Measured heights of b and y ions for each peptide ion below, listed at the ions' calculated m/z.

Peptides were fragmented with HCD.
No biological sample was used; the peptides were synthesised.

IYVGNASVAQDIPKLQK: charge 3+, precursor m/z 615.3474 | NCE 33
147.113	7	y1
275.171	9	y2
277.155	68	b2
307.205	3	y5(2+)
376.223	3	b3
388.255	13	y3
516.350	5	y4
520.809	11	y9(2+)
570.343	4	y10(2+)
613.403	100	y5
613.859	11	y11(2+)
649.377	7	y12(2+)
706.399	5	y13(2+)
726.487	22	y6
734.910	24	y14(2+)
784.444	22	y15(2+)
785.435	7	b15(2+)
841.514	24	y7
865.975	5	y16(2+)
969.573	18	y8
1040.610	57	y9
1139.678	14	y10
1226.710	17	y11
1297.747	4	y12
1468.812	3	y14

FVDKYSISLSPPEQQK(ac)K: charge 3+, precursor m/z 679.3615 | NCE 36
147.113	11	y1
247.144	10	b2
317.218	18	y2
362.171	6	b3
400.219	32	y6(2+)
445.277	8	y3
448.745	100	y7(2+)
490.266	4	b4
573.336	16	y4
653.329	16	b5
702.378	15	y5
740.361	11	b6
799.431	91	y6
853.445	7	b7
895.470	2	y15(2+)
896.484	86	y7
940.477	12	b8
983.516	13	y8
1140.594	1	b10

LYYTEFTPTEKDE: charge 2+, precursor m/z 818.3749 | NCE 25
148.060	4	y1
263.087	9	y2
277.155	86	b2
391.182	22	y3
440.218	19	b3
520.225	9	y4
541.266	11	b4
598.770	2	y10(2+)
621.273	4	y5
670.308	9	b5
680.301	17	y11(2+)
718.325	100	y6
744.848	3	b12(2+)
761.833	4	y12(2+)
817.377	6	b6
819.373	46	y7
918.424	8	b7
966.441	39	y8
1095.484	27	y9
1196.532	42	y10
1245.567	1	b10
1359.595	43	y11
1488.689	1	b12
1522.658	4	y12

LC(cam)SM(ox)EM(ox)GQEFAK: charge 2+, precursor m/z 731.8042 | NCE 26
147.113	18	y1
218.150	22	y2
274.122	71	b2
361.154	11	b3
365.218	23	y3
494.261	18	y4
508.189	6	b4
551.731	4	y9(2+)
595.247	27	y10(2+)
622.320	5	y5
637.232	5	b5
675.262	61	y11(2+)
679.341	35	y6
784.267	5	b6
826.376	24	y7
955.419	28	y8
969.347	4	b8
1098.390	8	b9
1102.454	16	y9
1189.486	100	y10
1245.458	5	b10
1316.496	6	b11
1349.517	1	y11

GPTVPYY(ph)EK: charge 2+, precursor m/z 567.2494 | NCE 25
155.081	4	b2
256.129	15	b3
355.198	10	b4
390.154	8	y5(2+)
519.185	2	y3
538.739	2	y8(2+)
682.248	2	y4
779.301	100	y5
878.370	9	y6
979.417	5	y7

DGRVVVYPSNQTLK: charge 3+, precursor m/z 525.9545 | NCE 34
147.113	14	y1
260.197	4	y2
264.150	4	b5(2+)
313.685	3	b6(2+)
329.157	5	b3
361.245	6	y3
394.219	60	y7(2+)
395.216	4	b7(2+)
428.225	7	b4
475.751	5	y8(2+)
489.303	3	y4
527.294	46	b5
603.346	10	y5
626.362	100	b6
690.378	24	y6
787.431	56	y7
789.425	27	b7
950.494	3	y8

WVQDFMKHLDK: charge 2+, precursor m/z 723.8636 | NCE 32
147.113	32	y1
262.140	66	y2
286.155	68	b2
375.224	34	y3
414.214	16	b3
459.747	4	y7(2+)
512.283	80	y4
517.260	6	y8(2+)
529.241	14	b4
581.290	45	y9(2+)
593.297	3	b9(2+)
630.824	46	y10(2+)
640.378	35	y5
650.811	15	b10(2+)
676.309	8	b5
771.418	32	y6
807.349	3	b6
918.487	47	y7
1033.514	80	y8
1161.572	100	y9
1185.587	13	b9
1260.641	23	y10
1300.614	10	b10

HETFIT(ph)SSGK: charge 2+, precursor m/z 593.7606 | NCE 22
147.113	10	y1
204.134	18	y2
267.109	100	b2
368.156	12	b3
378.198	35	y4
559.212	10	y5
628.309	18	b5
819.365	9	y7
920.412	93	y8
1049.455	24	y9

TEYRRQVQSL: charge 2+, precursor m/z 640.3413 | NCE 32
132.102	7	y1
219.134	18	y2
231.098	14	b2
347.193	4	y3
353.685	6	b5(2+)
417.714	8	b6(2+)
467.249	9	b7(2+)
525.296	100	y8(2+)
531.278	15	b8(2+)
574.794	11	b9(2+)
589.817	7	y9(2+)
730.421	8	y6

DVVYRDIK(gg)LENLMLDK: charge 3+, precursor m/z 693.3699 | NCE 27
147.113	8	y1
215.103	37	b2
262.140	7	y2
314.171	9	b3
375.224	6	y3
506.264	9	y4
552.296	5	b8(2+)
609.332	7	y9(2+)
619.348	7	y5
633.336	3	b5
665.874	5	y10(2+)
673.359	3	b10(2+)
733.391	18	y6
748.362	7	b6
786.923	4	b12(2+)
801.438	13	y12(2+)
861.446	20	b7
862.434	30	y7
882.969	60	y13(2+)
932.503	100	y14(2+)
975.518	26	y8
1103.584	4	b8
1217.656	3	y9

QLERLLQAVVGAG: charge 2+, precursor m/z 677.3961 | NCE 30
147.076	11	y2
204.098	11	y3
242.150	4	b2
303.166	17	y4
377.235	1	b6(2+)
402.235	1	y5
441.264	29	b7(2+)
476.782	100	b8(2+)
526.317	24	b9(2+)
527.294	2	b4
575.851	3	b10(2+)
604.362	3	b11(2+)
640.378	3	b5
753.462	9	b6
881.520	10	b7
952.557	30	b8
1051.626	36	b9
1150.694	9	b10
1207.716	4	b11

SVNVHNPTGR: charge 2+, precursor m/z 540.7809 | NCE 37
175.119	17	y1
187.108	39	b2
232.140	5	y2
301.151	52	b3
341.175	32	y6(2+)
390.709	7	y7(2+)
400.219	6	b4
430.241	79	y4
447.731	11	y8(2+)
497.265	3	y9(2+)
537.278	8	b5
544.284	80	y5
651.321	4	b6
681.343	100	y6
780.411	23	y7
894.454	46	y8